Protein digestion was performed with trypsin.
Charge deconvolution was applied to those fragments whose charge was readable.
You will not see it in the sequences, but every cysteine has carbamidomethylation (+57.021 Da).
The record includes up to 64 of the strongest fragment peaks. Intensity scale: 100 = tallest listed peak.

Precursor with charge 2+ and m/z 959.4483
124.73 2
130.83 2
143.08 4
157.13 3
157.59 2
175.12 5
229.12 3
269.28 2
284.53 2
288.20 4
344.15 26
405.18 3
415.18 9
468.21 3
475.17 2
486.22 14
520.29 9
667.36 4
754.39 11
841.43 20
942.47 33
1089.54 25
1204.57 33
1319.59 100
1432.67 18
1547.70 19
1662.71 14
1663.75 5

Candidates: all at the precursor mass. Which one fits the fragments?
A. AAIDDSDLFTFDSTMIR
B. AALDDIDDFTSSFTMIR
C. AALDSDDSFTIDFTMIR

B, namely AALDDIDDFTSSFTMIR.

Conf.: 0.99
Peaks accounted for: 175.12: y1; 288.20: y2; 520.29: y4; 667.36: y5; 754.39: y6; 841.43: y7; 942.47: y8; 1089.54: y9; 1204.57: y10; 1319.59: y11; 1432.67: y12; 1547.70: y13; 1662.71: y14; 143.08: b2; 486.22: b5; 468.21: b5-H2O; 229.12: internal LD; 344.15: internal LDD; 415.18: internal ALDD